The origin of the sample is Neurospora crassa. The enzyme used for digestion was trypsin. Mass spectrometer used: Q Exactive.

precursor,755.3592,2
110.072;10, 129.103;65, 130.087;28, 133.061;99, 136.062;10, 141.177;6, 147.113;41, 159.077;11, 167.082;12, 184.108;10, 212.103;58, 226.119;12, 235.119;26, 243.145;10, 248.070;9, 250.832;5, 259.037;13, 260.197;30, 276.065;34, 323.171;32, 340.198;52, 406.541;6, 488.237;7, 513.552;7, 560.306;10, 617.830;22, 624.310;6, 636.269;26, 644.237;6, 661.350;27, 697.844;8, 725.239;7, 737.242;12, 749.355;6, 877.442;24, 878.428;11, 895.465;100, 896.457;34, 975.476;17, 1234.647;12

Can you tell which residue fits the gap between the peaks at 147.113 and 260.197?
The match is leucine or isoleucine (L/I): gap 113.084, residue mass 113.084.

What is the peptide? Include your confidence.
DC(+57.02)PNKPHTNGEIK (very strong, 99%)

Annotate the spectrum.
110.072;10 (H immonium), 129.103;65 (y1-H2O), 130.087;28 (y1-NH3), 133.061;99 (?), 136.062;10 (?), 141.177;6 (?), 147.113;41 (y1), 159.077;11 (?), 167.082;12 (?), 184.108;10 (?), 212.103;58 (?), 226.119;12 (?), 235.119;26 (?), 243.145;10 (?), 248.070;9 (a2), 250.832;5 (?), 259.037;13 (?), 260.197;30 (y2), 276.065;34 (b2), 323.171;32 (?), 340.198;52 (int PNK), 406.541;6 (?), 488.237;7 (?), 513.552;7 (?), 560.306;10 (y5), 617.830;22 (y11++), 624.310;6 (?), 636.269;26 (?), 644.237;6 (?), 661.350;27 (y6), 697.844;8 (y12++), 725.239;7 (?), 737.242;12 (?), 749.355;6 (?), 877.442;24 (?), 878.428;11 (y8-NH3), 895.465;100 (y8), 896.457;34 (?), 975.476;17 (?), 1234.647;12 (y11)

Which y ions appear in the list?
y1, y2, y5, y6, y8, y11 and y12.